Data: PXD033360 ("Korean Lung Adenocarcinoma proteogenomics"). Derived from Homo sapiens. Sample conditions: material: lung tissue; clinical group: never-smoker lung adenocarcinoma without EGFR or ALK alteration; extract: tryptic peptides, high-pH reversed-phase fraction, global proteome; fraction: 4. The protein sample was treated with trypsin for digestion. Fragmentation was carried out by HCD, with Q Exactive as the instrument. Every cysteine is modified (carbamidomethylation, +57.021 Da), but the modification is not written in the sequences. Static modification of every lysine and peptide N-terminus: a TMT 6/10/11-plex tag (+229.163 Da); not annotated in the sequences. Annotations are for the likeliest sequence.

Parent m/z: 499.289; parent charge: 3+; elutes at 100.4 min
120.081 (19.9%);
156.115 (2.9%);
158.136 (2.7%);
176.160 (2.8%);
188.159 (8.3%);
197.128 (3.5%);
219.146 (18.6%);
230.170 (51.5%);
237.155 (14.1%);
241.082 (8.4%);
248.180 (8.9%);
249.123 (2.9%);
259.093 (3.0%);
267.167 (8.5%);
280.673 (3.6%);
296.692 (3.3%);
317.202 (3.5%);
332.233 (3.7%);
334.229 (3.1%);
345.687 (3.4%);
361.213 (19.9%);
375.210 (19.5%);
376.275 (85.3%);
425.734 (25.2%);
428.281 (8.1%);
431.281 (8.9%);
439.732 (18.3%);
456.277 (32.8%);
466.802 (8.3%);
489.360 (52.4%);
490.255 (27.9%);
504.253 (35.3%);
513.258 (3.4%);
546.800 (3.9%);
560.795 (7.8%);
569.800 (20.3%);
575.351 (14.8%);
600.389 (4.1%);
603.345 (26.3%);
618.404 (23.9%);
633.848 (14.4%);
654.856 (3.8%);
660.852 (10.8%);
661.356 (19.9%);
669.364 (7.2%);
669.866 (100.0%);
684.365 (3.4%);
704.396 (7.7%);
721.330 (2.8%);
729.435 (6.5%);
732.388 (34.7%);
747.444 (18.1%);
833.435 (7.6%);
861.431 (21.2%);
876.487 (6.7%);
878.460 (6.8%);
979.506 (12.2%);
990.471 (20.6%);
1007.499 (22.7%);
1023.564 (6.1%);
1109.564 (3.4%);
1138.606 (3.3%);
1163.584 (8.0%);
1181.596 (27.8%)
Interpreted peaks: 376.275: y1+, 489.360: y2+, 618.404: y3+, 747.444: y4+, 876.487: y5+, 1023.564: y6+, 317.202: b1+, 237.155: b2++, 375.210: b4++, 878.460: b5+, 439.732: b5++, 1007.499: b6+, 504.253: b6++, 560.795: b7++, 600.389: y3-H2O+, 729.435: y4-H2O+, 456.277: b2-NH3+, 603.345: b3-NH3+, 732.388: b4-NH3+, 861.431: b5-NH3+, 990.471: b6-NH3+, 979.506: a6+, 241.082: internal-EE-H2O, 259.093: internal-EE, 120.081: imm. F, 230.170: tag ion
Top candidate: SRFEEEIK (prob. 99%)
Mods: only the fixed ones; Molecular formula: C61[13C]8H112N14[15N]2O20; Calculated monoisotopic mass: 1494.8448 Da; Matched intensity: 56%; Backbone bonds with an ion: 7 of 7; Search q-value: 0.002; Protein match: EF-hand domain-containing protein D2 (EFHD2, Q96C19); Residues: 205-212; Organism: Homo sapiens; Termini: one end was not made by the enzyme